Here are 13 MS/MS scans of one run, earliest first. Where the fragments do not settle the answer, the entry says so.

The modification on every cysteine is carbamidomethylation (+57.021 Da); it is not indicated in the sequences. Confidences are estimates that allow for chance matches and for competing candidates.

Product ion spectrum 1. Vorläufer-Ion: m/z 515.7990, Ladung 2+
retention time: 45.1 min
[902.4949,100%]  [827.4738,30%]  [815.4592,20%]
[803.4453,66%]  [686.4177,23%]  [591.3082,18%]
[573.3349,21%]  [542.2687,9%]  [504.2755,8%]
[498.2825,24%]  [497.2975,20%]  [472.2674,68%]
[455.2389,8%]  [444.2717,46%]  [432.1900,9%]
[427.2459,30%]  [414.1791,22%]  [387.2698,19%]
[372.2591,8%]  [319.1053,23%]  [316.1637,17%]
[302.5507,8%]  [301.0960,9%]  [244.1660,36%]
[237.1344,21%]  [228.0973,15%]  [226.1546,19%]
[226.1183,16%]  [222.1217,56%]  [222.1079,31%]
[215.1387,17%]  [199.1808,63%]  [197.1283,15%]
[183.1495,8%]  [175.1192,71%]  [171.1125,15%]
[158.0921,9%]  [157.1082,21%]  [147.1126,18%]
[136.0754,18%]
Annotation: {"902.4949": "y8", "175.1192": "y1", "686.4177": "y6", "157.1082": "y1-H2O", "573.3349": "y5", "815.4592": "y7", "387.2698": "y3", "158.0921": "y1-NH3"}
Proposed sequence: KSELADVIR (prob. 98%)
Monoisotopic mass: 1029.5819 Da

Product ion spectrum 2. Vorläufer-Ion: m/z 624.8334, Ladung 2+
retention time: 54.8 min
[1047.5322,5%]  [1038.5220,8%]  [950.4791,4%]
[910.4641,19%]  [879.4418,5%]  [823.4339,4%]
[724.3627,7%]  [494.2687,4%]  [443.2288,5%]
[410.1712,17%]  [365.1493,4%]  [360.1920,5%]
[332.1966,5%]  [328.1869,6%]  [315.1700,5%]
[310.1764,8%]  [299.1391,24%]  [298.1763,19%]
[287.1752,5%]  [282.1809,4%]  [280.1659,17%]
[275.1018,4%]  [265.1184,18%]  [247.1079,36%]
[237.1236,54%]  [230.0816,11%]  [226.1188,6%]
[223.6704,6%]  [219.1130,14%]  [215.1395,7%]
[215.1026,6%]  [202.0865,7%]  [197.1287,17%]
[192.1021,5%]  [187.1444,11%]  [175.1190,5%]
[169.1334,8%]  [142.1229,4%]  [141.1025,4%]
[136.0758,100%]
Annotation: {"910.4641": "y8", "1038.5220": "y9", "724.3627": "y6", "175.1190": "y1", "494.2687": "y4", "823.4339": "y7"}
Proposed sequence: IPQSVTEATFR (prob. 90%)
Monoisotopic mass: 1247.6510 Da

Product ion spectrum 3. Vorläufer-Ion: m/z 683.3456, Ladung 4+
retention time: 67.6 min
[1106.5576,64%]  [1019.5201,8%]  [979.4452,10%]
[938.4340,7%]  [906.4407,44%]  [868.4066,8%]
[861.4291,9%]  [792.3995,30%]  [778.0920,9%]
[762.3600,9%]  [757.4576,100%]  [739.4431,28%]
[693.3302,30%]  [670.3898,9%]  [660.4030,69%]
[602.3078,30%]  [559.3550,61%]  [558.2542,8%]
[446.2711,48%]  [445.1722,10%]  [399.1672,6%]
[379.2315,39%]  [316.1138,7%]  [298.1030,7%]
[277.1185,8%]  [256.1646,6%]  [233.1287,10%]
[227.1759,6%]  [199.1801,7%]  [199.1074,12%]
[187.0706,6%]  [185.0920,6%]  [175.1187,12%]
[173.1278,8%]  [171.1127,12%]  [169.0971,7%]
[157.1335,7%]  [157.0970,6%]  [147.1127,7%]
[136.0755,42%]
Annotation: no ion series assigned
Proposed sequence: unknown
Seems to contain ions of: YPSLNVQENFR (2+, m/z 683.84): y1 175.1187, y5 693.3302, y6 792.3995, y7 906.4407, y8 1019.5201, y9 1106.5576

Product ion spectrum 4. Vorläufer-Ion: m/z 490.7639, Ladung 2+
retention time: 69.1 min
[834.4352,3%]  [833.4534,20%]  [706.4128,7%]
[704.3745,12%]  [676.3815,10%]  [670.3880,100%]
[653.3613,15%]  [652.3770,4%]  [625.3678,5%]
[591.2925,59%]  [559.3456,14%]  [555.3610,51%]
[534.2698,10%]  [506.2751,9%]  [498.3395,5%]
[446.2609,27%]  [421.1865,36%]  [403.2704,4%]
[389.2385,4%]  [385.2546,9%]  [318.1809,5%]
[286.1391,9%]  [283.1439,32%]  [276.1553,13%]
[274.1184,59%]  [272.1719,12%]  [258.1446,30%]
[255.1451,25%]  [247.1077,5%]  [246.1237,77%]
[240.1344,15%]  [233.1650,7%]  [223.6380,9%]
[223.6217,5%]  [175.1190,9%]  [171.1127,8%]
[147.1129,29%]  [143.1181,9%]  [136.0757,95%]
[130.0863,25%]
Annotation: no ion series assigned
Proposed sequence: none found

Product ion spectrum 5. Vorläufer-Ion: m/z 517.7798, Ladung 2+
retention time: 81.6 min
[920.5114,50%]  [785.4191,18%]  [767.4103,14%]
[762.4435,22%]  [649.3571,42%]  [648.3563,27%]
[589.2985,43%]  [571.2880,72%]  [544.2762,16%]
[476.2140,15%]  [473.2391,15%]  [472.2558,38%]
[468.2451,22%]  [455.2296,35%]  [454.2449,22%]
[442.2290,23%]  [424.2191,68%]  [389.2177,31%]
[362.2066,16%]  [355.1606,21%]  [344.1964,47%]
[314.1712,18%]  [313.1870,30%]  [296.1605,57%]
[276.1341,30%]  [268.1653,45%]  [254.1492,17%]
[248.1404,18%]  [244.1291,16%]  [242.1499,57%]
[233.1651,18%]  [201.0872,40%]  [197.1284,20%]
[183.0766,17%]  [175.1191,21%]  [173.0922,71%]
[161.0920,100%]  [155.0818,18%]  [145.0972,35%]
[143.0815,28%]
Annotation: {"161.0920": "y2", "571.2880": "b5-H2O", "173.0922": "a2", "424.2191": "b4-H2O", "296.1605": "b3-H2O", "242.1499": "internal IQ", "344.1964": "internal FIT-H2O", "589.2985": "b5", "201.0872": "b2", "389.2177": "internal IQF", "276.1341": "internal QF", "313.1870": "internal AIQ", "143.0815": "y2-H2O", "442.2290": "b4", "248.1404": "internal QF-CO", "785.4191": "b7-H2O", "314.1712": "b3", "183.0766": "b2-H2O", "244.1291": "internal TAA", "362.2066": "internal FIT"}
Proposed sequence: EAIQFITAAA (prob. 90%)
Monoisotopic mass: 1033.5444 Da

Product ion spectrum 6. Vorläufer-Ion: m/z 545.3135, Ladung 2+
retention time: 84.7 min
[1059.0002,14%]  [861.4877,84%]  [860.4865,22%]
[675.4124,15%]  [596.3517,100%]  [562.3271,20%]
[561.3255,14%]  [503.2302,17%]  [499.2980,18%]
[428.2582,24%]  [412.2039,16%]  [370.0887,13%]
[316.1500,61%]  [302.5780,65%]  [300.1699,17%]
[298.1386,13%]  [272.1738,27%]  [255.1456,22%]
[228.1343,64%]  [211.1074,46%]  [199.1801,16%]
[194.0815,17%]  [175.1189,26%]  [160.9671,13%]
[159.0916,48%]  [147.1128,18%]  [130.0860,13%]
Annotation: no ion series assigned
Proposed sequence: no reliable match

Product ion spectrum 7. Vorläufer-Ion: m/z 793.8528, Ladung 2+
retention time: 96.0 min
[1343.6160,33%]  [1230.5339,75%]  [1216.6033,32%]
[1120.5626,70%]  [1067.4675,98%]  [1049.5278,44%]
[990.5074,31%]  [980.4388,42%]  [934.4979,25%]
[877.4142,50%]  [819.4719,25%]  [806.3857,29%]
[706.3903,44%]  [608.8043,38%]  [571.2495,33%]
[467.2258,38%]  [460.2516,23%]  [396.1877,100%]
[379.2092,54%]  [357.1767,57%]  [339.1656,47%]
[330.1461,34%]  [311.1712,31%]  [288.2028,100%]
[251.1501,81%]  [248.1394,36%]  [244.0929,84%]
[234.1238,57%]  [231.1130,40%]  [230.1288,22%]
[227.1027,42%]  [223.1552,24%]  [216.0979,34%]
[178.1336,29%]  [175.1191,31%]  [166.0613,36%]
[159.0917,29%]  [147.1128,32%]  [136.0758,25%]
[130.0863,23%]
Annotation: {"1067.4675": "y9", "244.0929": "b2", "1230.5339": "y10", "357.1767": "b3", "379.2092": "y3", "339.1656": "b3-H2O", "980.4388": "y8", "216.0979": "a2", "1343.6160": "y11", "175.1191": "y1", "159.0917": "imm W", "136.0758": "imm Y"}
Proposed sequence: NELYSWGWGDFGR (prob. 95%)
Monoisotopic mass: 1585.6950 Da

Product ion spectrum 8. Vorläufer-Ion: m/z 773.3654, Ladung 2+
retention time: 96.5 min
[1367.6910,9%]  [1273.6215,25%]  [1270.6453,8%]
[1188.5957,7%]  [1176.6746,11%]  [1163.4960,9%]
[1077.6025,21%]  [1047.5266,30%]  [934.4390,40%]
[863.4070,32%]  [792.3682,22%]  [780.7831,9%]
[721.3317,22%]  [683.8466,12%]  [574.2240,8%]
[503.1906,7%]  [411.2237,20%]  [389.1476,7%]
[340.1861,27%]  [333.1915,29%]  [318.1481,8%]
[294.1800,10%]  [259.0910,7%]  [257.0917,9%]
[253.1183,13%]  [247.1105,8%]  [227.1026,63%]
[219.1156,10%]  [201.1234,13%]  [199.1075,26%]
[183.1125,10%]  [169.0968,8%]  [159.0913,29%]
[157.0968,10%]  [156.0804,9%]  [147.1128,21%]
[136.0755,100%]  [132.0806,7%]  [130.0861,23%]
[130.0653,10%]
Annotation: no ion series assigned
Proposed sequence: unknown

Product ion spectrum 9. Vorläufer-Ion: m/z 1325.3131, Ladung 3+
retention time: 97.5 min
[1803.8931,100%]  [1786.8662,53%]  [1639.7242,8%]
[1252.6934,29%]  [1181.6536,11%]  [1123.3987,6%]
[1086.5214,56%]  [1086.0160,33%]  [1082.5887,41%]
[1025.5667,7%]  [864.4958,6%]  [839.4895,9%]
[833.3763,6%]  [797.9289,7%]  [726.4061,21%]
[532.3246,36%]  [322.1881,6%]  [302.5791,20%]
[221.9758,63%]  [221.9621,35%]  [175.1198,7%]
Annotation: no ion series assigned
Proposed sequence: no reliable match

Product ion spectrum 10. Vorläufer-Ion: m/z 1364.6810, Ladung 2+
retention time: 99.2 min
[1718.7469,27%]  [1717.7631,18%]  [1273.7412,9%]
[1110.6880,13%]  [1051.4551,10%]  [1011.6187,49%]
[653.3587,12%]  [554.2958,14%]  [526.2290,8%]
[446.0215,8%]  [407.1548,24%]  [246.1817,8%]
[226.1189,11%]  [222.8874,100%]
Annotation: {"1011.6187": "y9", "407.1548": "b4", "1717.7631": "b16", "554.2958": "internal PQLSQ", "1110.6880": "y10", "653.3587": "internal PQLSQV", "1273.7412": "y11", "246.1817": "y2"}
Proposed sequence: GSDFFISGESYAGHYVPQLSQVIVK (prob. 60%)

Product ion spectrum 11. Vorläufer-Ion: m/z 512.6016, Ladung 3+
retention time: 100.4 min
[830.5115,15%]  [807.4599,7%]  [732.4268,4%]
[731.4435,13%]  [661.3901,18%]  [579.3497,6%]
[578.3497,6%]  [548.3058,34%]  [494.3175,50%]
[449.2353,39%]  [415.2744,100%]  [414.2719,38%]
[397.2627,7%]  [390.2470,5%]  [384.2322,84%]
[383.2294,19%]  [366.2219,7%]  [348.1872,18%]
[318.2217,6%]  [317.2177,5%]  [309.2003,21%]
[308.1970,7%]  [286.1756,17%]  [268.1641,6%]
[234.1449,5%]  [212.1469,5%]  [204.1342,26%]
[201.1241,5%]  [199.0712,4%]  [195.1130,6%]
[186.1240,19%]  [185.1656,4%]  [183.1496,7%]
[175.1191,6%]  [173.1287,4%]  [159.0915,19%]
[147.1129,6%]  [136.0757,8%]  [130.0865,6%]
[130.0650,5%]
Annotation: {"449.2353": "y5", "548.3058": "y6", "159.0915": "imm W", "661.3901": "y7", "348.1872": "y4", "286.1756": "internal TAL", "268.1641": "internal TAL-H2O", "130.0865": "y1-NH3", "147.1129": "y1", "234.1449": "y2", "732.4268": "y8"}
Proposed sequence: WSLQGMTALVTGGSK (prob. 99%)
Monoisotopic mass: 1534.7814 Da

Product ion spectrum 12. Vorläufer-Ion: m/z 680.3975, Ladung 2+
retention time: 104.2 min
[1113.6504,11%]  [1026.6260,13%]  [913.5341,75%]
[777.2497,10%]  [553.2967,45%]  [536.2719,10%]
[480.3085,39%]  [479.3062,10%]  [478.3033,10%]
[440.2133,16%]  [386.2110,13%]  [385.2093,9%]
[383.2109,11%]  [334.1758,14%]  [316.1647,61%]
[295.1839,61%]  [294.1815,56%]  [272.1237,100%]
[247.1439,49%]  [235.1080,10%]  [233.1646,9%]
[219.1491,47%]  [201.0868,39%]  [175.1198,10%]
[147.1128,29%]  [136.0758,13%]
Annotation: {"913.5341": "y8", "316.1647": "b3-H2O", "247.1439": "b2", "219.1491": "a2", "553.2967": "internal PDLNL", "147.1128": "y1", "440.2133": "internal PDLN", "334.1758": "b3", "1026.6260": "y9", "1113.6504": "y10"}
Proposed sequence: VFSLPDLNLITK (prob. 90%)
Monoisotopic mass: 1358.7810 Da

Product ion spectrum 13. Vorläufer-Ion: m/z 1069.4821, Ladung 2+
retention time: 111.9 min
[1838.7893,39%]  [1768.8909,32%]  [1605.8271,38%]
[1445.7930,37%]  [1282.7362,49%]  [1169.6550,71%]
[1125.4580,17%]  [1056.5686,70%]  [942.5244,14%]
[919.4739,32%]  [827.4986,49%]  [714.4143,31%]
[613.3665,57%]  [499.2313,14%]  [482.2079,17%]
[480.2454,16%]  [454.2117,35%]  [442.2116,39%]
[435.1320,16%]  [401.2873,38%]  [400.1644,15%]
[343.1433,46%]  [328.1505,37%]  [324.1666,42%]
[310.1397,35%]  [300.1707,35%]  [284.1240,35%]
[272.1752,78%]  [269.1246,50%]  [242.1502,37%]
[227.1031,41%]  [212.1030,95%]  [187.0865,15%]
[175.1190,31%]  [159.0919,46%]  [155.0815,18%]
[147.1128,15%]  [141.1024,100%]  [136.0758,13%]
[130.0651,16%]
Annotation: no ion series assigned
Proposed sequence: no reliable match
Seems to contain ions of: IQQYCYLLNDLTPDLLR (2+, m/z 1069.55): y1 175.1190, b2 242.1502, y3 401.2873, y5 613.3665, y6 714.4143, y7 827.4986, y8 942.5244, y9 1056.5686, y10 1169.6550, y11 1282.7362, y12 1445.7930, y13 1605.8271, y14 1768.8909

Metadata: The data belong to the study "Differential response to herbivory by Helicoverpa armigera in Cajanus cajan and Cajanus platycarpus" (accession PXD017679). Origin (species): Cajanus cajan. Recorded for this sample: material: leaf. Digestion enzyme: trypsin. The spectra were recorded on Q Exactive HF.